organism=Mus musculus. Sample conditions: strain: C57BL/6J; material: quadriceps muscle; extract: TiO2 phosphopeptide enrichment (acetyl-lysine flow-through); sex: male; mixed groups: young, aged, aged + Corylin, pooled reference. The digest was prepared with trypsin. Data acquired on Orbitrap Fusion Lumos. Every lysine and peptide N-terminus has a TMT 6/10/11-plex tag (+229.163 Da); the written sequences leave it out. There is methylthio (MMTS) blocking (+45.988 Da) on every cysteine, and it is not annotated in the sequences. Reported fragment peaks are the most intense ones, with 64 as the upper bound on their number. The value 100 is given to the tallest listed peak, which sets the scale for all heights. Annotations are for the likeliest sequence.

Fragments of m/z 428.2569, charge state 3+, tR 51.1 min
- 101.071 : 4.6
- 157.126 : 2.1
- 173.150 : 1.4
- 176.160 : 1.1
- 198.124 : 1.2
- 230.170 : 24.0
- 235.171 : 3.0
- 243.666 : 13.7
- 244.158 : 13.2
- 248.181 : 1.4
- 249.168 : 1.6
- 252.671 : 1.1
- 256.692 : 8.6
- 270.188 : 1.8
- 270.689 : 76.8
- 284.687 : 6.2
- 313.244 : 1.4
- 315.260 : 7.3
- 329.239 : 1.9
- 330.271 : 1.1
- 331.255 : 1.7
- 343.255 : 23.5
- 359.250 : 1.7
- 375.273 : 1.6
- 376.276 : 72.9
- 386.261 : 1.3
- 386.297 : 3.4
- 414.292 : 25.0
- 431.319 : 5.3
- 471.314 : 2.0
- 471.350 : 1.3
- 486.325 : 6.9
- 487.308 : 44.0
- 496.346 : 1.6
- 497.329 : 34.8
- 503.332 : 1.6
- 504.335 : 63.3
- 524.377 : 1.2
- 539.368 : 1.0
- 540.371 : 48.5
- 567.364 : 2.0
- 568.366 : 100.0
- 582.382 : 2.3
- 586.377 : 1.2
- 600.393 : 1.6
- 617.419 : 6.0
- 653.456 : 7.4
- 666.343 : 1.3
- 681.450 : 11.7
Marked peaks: y1 +K (376.276); y2 +Q (504.335); y2^2 (252.671); y3 +L (617.419); b1 +L (343.255); b2 +A (414.292); b4 +T[Phospho]A (666.343); y1-NH3 (359.250); y2-H2O (486.325); y2-NH3 (487.308); y2-NH3^2 (244.158); y3-NH3 (600.393); b3-H3PO4 (497.329); b4-H3PO4 (568.366); b5-H3PO4 (681.450); a1 (315.260); a2 (386.297); immonium Q (101.071); intact tag (230.170)
Match: LAT[Phospho]ALQK, confident, 98%
Formula: C49[13C]8H102N11[15N]2O17P
Share of listed intensity explained: 69%
Cleavages seen: 5 of 6
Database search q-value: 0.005
Observed mass: 1281.749 Da
Residues whose order the peaks leave open: T3-A4